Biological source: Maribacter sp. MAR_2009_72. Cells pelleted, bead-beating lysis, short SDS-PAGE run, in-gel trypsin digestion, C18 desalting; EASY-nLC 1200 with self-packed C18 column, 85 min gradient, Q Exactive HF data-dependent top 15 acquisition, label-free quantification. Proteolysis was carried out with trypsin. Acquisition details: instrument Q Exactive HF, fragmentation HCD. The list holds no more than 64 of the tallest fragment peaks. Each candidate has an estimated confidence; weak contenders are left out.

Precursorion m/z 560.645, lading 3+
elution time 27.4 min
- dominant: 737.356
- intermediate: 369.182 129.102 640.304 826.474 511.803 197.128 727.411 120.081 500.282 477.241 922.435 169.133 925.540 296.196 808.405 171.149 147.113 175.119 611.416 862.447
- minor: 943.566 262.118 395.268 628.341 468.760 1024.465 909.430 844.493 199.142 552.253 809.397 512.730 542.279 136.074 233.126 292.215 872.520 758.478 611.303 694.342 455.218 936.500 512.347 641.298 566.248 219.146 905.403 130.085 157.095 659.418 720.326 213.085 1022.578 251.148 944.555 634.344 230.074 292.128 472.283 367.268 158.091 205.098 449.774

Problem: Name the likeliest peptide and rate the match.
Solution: KKGVVVFNAPYSNTR
Reliability: secure, 99%

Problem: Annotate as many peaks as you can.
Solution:
| m/z | ion |
|---|---|
| 120.081 | immonium F |
| 129.102 | b2²⁺ |
| 136.074 | immonium Y |
| 157.095 | internal-GV |
| 158.091 | y1-NH3 |
| 171.149 | internal-VV-CO |
| 175.119 | y1 |
| 199.142 | internal-VV |
| 262.118 | internal-FN |
| 369.182 | y6²⁺ |
| 472.283 | b9²⁺ |
| 477.241 | y4 |
| 511.803 | b10-H2O²⁺ |
| 512.347 | b5 |
| 611.416 | b6 |
| 640.304 | y5 |
| 720.326 | y6-NH3 |
| 737.356 | y6 |
| 758.478 | b7 |
| 808.405 | y7 |
| 872.520 | b8 |
| 905.403 | y8-NH3 |
| 922.435 | y8 |
| 943.566 | b9 |
Apparently also in the isolation window: VPVVVQPGQAK (2+, m/z 561.34): y1 147.113, b2 197.128, b3 296.196, y5 500.282, y6 628.341, y7 727.411, y8 826.474, y9 925.540